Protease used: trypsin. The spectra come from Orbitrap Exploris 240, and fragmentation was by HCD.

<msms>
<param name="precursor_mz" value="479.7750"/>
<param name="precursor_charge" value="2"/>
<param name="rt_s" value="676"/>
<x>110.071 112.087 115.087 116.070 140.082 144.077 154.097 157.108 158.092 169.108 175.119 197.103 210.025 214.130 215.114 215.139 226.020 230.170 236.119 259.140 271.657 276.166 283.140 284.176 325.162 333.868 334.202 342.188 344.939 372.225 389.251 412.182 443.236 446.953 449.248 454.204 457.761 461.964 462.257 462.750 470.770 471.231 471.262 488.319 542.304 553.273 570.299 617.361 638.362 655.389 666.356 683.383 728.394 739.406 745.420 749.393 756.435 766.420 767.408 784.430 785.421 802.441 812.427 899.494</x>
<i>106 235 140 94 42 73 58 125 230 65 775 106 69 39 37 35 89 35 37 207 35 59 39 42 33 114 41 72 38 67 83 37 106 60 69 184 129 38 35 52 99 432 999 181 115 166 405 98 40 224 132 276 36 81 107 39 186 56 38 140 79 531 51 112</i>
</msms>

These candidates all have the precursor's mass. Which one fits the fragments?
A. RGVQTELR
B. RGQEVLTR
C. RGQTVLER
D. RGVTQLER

B.

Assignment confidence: firm
Ion assignments:
  112.09 Imm-R-NH3
  157.11 y_1-H2O+
  158.09 y_1-NH3+
  175.12 y_1+
  197.10 b_2-NH3+
  214.13 b_2+
  215.14 int. LT
  236.12 b_4++
  259.14 y_2-NH3+
  276.17 y_2+
  325.16 b_3-NH3+
  342.19 b_3+
  372.23 y_3-NH3+
  389.25 y_3+
  443.24 a_4+
  454.20 b_4-NH3+
  470.77 prec-H2O++
  471.23 b_4+
  471.26 prec-NH3++
  488.32 y_4+
  542.30 a_5+
  553.27 b_5-NH3+
  570.30 b_5+
  617.36 y_5+
  655.39 a_6+
  666.36 b_6-NH3+
  683.38 b_6+
  728.39 y_6-NH3+
  745.42 y_6+
  756.44 a_7+
  766.42 b_7-H2O+
  767.41 b_7-NH3+
  784.43 b_7+
  785.42 y_7-NH3+
  802.44 y_7+